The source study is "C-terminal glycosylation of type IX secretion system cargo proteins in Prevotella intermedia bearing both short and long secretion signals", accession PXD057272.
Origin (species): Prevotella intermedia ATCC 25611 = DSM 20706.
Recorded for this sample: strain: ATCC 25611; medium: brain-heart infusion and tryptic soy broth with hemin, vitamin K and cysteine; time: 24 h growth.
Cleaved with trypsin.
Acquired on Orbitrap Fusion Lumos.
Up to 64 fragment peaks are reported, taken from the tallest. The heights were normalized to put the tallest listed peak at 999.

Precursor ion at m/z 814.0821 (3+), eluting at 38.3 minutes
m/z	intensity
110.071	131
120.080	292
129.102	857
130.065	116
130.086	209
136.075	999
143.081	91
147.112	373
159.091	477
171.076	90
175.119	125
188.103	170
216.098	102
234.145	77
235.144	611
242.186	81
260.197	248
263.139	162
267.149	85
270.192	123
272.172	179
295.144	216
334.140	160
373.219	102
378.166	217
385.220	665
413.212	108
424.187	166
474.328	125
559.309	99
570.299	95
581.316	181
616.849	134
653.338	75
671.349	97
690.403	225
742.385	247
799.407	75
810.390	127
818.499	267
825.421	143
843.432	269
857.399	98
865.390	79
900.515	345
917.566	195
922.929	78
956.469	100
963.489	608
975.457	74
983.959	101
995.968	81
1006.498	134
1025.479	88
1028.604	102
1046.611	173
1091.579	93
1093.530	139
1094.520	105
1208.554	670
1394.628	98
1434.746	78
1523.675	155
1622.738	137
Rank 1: RIN[Deamidated]GGATATYSDWEVKTDTIIK, confident, 99%
Mods: deamidation on N3
Elemental formula: C107H170N28O37
Calculated monoisotopic mass: 2439.2282 Da
Share of listed intensity explained: 61%
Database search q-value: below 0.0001
Neutral mass: 2439.224 Da
Order not shown by the fragments: R1-I2, G4-A6, T17-D18, T19-I20
Fragment matches:
mz,ion
129.102,y1-H2O
130.086,y1-NH3
136.075,immonium Y
147.112,y1
159.091,immonium W
242.186,y2-H2O
260.197,y2
270.192,b2
385.220,b3
413.212,b9-H2O²⁺
474.328,y4
570.299,b6
616.849,y10²⁺
653.338,b7-H2O
671.349,b7
690.403,y6
742.385,b8
799.407,y13²⁺
818.499,y7
825.421,b9-H2O
843.432,b9
917.566,y8
983.959,b18²⁺
1006.498,b10
1025.479,b19-H2O²⁺
1028.604,y9-H2O
1046.611,y9
1093.530,b11
1208.554,b12
1394.628,b13
1434.746,y12
1523.675,b14
1622.738,b15